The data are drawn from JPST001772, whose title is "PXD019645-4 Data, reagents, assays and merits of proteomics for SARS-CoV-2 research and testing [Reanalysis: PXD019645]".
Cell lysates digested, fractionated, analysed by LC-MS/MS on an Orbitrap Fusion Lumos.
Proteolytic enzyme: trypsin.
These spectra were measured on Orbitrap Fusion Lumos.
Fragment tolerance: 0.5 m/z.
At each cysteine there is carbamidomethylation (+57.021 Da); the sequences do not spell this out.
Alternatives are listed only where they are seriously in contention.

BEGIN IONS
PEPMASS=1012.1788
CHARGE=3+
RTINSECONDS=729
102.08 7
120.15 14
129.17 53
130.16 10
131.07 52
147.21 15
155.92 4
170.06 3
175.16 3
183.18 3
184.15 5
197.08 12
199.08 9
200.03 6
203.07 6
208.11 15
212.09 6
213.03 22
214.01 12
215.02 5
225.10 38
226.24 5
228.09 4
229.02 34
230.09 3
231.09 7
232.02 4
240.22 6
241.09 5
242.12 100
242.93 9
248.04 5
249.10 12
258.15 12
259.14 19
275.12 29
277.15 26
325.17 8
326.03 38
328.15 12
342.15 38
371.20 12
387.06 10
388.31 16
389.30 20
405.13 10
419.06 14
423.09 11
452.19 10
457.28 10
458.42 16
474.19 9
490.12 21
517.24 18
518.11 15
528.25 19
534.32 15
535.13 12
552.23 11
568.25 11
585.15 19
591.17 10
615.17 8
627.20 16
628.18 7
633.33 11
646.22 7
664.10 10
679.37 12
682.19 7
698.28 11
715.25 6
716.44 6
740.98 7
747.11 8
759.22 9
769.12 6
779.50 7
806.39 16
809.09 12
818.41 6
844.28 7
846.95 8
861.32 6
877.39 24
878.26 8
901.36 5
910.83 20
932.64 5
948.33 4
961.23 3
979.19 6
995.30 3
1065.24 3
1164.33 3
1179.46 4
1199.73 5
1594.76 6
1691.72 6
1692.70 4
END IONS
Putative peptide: LQFEEQVNNIKPDIMAVSTACEEIKK
ID confidence: 99%
Alternative assignments: none
PTMs: only the fixed ones; Formula: C131H216N34O44S2; Precursor mass error: -0.2 ppm; Explained intensity: 34%; Backbone bonds with an ion: 12 of 25; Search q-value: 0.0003; Observed mass: 3033.515 Da
Fragment annotation: y1 147.21, y2 275.12, y3 388.31, y4 517.24, y4^2 259.14, y5 646.22, y6 806.39, y7 877.39, y14 1594.76, y15 1691.72, y16^2 910.83, b2 242.12, b3 389.30, y1-H2O 129.17, y2-NH3 258.15, b2-NH3 225.10, b3-H2O or y3-NH3 371.20, imm(F) 120.15, y7 isotope 878.26, y15 isotope 1692.70